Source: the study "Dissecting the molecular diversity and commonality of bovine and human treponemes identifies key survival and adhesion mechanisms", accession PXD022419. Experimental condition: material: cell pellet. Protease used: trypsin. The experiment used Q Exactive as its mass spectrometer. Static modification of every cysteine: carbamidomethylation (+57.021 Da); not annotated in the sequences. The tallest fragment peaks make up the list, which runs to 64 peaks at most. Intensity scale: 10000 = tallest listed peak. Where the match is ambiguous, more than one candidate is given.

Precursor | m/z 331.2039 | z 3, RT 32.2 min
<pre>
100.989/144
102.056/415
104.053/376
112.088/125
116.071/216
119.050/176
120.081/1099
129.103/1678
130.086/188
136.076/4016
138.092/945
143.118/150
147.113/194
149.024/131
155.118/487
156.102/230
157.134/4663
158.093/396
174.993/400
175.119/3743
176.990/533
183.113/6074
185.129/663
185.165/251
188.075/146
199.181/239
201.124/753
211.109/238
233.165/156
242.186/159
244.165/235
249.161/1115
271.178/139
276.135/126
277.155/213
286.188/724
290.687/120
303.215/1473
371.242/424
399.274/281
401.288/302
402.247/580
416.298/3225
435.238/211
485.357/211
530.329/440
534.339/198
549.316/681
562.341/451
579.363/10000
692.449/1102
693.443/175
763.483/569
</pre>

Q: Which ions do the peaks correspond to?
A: 579.363 is y4 | 157.134 is internal-AI-28 | 136.076 is immonium Y | 175.119 is y1 | 416.298 is y3 | 303.215 is y2 | 249.161 is internal-IY-28 | 692.449 is y5 | 201.124 is a2 | 286.188 is y2-17 | 185.129 is internal-AI | 763.483 is y6 | 562.341 is y4-17 | 102.056 is a1 | 158.093 is y1-17 | 399.274 is y3-17 | 211.109 is b2-18 | 277.155 is internal-IY | 242.186 is internal-LK | 112.088 is immonium R-17

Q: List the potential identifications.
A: EVAIYLKR 99%

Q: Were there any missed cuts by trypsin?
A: Yes, 1: after K7.

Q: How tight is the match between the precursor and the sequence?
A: The error is +3.7 ppm, given a calculated m/z of 331.2027.

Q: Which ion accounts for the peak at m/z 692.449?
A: m/z 692.449 corresponds to y5, i.e. the last 5 residues (IYLKR), charge 1+.

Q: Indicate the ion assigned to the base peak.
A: The ion observed at m/z 579.363 is y4. It represents the last 4 residues (YLKR), charge 1+.